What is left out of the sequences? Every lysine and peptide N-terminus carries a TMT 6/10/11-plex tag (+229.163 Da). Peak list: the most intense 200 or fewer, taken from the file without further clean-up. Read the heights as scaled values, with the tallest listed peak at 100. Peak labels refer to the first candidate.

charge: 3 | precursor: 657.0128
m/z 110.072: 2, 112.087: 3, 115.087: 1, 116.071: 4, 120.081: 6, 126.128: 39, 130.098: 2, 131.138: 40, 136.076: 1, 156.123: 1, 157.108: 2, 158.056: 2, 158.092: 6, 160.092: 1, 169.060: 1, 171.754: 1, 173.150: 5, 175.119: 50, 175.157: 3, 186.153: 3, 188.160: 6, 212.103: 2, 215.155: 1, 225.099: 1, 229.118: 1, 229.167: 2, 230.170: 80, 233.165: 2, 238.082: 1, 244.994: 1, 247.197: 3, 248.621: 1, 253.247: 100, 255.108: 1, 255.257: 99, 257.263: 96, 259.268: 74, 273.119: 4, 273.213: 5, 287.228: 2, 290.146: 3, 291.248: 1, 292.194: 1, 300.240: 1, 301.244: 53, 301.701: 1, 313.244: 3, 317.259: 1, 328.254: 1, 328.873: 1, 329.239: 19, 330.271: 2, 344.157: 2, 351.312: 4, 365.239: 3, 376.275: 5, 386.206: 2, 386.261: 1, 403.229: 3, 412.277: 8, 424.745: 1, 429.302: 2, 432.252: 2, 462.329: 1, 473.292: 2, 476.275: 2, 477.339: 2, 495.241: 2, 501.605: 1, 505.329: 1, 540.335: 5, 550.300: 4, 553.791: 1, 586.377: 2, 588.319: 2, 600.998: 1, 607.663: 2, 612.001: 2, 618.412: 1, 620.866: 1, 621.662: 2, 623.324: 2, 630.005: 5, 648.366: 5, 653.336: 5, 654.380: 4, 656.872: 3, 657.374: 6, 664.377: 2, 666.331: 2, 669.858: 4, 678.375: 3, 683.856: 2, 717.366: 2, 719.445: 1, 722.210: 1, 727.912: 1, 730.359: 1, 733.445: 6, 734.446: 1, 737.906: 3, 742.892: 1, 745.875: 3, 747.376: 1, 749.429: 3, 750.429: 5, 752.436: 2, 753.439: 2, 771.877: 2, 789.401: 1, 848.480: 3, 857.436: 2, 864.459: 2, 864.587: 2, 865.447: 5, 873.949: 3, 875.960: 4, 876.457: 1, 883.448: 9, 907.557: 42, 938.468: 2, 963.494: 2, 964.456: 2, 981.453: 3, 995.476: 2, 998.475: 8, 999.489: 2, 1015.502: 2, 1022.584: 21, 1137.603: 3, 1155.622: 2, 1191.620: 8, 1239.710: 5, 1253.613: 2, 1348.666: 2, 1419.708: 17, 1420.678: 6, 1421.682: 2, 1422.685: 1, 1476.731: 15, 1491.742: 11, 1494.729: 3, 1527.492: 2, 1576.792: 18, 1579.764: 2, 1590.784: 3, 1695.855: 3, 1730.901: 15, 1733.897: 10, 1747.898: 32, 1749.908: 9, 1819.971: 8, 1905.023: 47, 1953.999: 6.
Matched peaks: 175.119: y1, 290.146: y2, 403.229: y3, 550.300: y4, 907.557: y5, 1022.584: y6, 1137.603: y7, 747.376: y10++, 329.239: b1, 476.275: b2, 157.108: y1-H2O, 158.092: y1-NH3, 273.119: y2-NH3, 386.206: y3-NH3, 1348.666: y9-NH3, 1476.731: y10-NH3, 1576.792: y11-CH4SO, 412.277: b2-CH4SO, 540.335: b3-CH4SO, 654.380: b4-CH4SO, 883.448: b6-CH4SO, 998.475: b7-CH4SO, 1730.901: b11-CH4SO, 301.244: a1, 588.319: int DDK, 733.445: int DKFL, 112.087: immonium R-NH3, 120.081: immonium F, 230.170: cleaved tag, 126.128: tag reporter, 131.138: tag reporter, 734.446: int DKFL isotope
Candidates:
1. VM(ox)QNNDDKFLDR: secure, 99%
Modifications: oxidation on M2; Molecular formula: C78[13C]8H139N21[15N]2O27S; Precursor mass error: +1.3 ppm; Matched intensity: 38%; Bond coverage: 9 of 11; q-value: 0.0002; From protein: Cupin type-1 domain-containing protein (KIW84_076090, A0A9D4VX01); Position in protein: 28-39; Precursor neutral mass: 1968.017 Da; Order not fixed by the main ion series: Q3-N5

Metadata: Species of origin: Lathyrus oleraceus subsp. oleraceus. Yellow pea seeds were treated with radio frequency processing and the protein isolate was analysed by TMT-labelled global proteomics. Runs are fractions of two TMT plexes; the mixed conditions are labelled within each run. Conditions of this sample: material: seed protein isolate. The proteins had been digested by trypsin. Note that the instrument was Q Exactive.